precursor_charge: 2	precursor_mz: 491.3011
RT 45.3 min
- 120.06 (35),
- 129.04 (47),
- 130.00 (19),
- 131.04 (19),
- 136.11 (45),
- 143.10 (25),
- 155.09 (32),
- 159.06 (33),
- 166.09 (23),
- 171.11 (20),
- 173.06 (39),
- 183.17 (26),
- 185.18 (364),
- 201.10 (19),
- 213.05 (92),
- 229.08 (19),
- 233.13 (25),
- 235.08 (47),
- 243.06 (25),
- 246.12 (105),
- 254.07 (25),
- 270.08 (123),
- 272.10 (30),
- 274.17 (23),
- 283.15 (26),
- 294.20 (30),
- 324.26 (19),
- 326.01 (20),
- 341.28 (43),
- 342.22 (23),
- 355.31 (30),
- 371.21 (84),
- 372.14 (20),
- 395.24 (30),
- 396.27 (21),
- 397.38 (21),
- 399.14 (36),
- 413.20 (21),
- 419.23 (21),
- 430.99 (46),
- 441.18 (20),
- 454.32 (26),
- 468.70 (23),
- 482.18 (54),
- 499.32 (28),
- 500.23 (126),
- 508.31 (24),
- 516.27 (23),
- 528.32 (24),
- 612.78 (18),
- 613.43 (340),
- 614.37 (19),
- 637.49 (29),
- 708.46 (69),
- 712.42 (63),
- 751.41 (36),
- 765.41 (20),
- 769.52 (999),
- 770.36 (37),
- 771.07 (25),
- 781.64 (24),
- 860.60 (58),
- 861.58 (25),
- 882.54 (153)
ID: VLGVLEVSR(+10) (99%)
Molecular formula: C37[13C]6H78N8[15N]4O13
Calculated mass: 980.5894 Da
Mass error: -1.8 ppm
Share of listed intensity explained: 63%
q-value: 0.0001
Protein match: Integrin-linked kinase-associated serine/threonine phosphatase 2C (ILKAP, Q9H0C8)
Location: 283-291
Protein's organism: Homo sapiens
Precursor neutral mass: 980.588 Da
Order not shown by the fragments: S8-R9
Labelled peaks:
- 120.06 (35) ?,
- 129.04 (47) ?,
- 130.00 (19) ?,
- 131.04 (19) ?,
- 136.11 (45) ?,
- 143.10 (25) ?,
- 155.09 (32) ?,
- 159.06 (33) ?,
- 166.09 (23) ?,
- 171.11 (20) ?,
- 173.06 (39) ?,
- 183.17 (26) ?,
- 185.18 (364) y1 or a2,
- 201.10 (19) ?,
- 213.05 (92) b2,
- 229.08 (19) ?,
- 233.13 (25) ?,
- 235.08 (47) ?,
- 243.06 (25) ?,
- 246.12 (105) ?,
- 254.07 (25) y2-H2O,
- 270.08 (123) b3,
- 272.10 (30) y2,
- 274.17 (23) ?,
- 283.15 (26) ?,
- 294.20 (30) ?,
- 324.26 (19) ?,
- 326.01 (20) ?,
- 341.28 (43) ?,
- 342.22 (23) ?,
- 355.31 (30) ?,
- 371.21 (84) y3,
- 372.14 (20) y3 M+1,
- 395.24 (30) ?,
- 396.27 (21) ?,
- 397.38 (21) ?,
- 399.14 (36) ?,
- 413.20 (21) ?,
- 419.23 (21) ?,
- 430.99 (46) ?,
- 441.18 (20) ?,
- 454.32 (26) ?,
- 468.70 (23) ?,
- 482.18 (54) ?,
- 499.32 (28) ?,
- 500.23 (126) y4,
- 508.31 (24) ?,
- 516.27 (23) ?,
- 528.32 (24) ?,
- 612.78 (18) ?,
- 613.43 (340) y5,
- 614.37 (19) y5 M+1,
- 637.49 (29) ?,
- 708.46 (69) ?,
- 712.42 (63) y6,
- 751.41 (36) y7-H2O,
- 765.41 (20) ?,
- 769.52 (999) y7,
- 770.36 (37) y7 M+1,
- 771.07 (25) ?,
- 781.64 (24) ?,
- 860.60 (58) ?,
- 861.58 (25) ?,
- 882.54 (153) y8

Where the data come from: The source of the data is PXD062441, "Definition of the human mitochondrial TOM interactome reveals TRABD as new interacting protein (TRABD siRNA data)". This one is from Homo sapiens. Experimental condition: strain: HEK293 Flp-In T-REx; material: whole cell lysate; medium: SILAC DMEM high glucose with 10% dialyzed FBS; time: 72 h after siRNA transfection; silac mix: TRABD siRNA versus non-targeting siRNA. Digest: trypsin. Precursors were fragmented using HCD; instrument: Orbitrap Ascend. Expect fragment mass errors of up to 0.5 m/z.